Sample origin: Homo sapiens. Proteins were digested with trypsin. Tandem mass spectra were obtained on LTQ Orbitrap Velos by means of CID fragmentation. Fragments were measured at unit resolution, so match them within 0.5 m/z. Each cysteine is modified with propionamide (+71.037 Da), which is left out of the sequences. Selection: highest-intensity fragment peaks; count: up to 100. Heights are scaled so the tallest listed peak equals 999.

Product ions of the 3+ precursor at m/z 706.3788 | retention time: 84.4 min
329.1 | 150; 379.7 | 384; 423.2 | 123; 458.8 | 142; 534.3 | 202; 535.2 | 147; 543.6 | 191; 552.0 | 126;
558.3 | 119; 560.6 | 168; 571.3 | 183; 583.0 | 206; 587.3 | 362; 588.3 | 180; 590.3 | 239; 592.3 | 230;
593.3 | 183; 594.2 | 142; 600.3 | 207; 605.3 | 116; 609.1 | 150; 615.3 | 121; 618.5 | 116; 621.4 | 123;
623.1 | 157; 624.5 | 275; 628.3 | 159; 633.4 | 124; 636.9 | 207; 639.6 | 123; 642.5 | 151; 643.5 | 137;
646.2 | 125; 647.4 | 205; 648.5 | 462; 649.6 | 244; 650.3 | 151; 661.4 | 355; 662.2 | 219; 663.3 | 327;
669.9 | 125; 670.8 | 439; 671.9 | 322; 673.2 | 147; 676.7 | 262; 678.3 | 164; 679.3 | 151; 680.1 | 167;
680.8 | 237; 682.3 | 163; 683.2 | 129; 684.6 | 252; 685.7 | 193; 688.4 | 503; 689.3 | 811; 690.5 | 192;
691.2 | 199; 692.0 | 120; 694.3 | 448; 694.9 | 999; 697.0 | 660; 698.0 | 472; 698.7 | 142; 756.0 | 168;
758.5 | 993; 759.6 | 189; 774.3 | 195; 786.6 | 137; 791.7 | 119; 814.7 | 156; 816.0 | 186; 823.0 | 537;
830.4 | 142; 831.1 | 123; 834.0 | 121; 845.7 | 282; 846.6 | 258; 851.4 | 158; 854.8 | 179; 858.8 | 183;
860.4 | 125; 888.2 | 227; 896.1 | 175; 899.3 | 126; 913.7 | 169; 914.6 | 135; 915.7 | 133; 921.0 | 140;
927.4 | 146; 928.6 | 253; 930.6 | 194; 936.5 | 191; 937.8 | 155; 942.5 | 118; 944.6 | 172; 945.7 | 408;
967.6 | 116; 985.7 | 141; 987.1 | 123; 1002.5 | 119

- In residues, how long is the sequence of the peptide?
  19 amino acid residues.

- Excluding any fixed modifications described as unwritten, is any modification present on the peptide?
  Yes. To report: oxidation on M6.

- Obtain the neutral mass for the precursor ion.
  Computed: 2116.115 Da. Method: (m/z − 1.00728) × 3.

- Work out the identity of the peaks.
  590.3 = y(5), 661.4 = y(6), 758.5 = y(7), 587.3 = y(11)^2+, 888.2 = y(16)^2+, 571.3 = b(5), 944.6 = b(8), 636.9 = b(11)^2+, 928.6 = b(17)^2+, 759.6 = y(7) M+1

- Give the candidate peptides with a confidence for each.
    LDNDIM(+15.99)LIKLSSPATLNSR, 0.99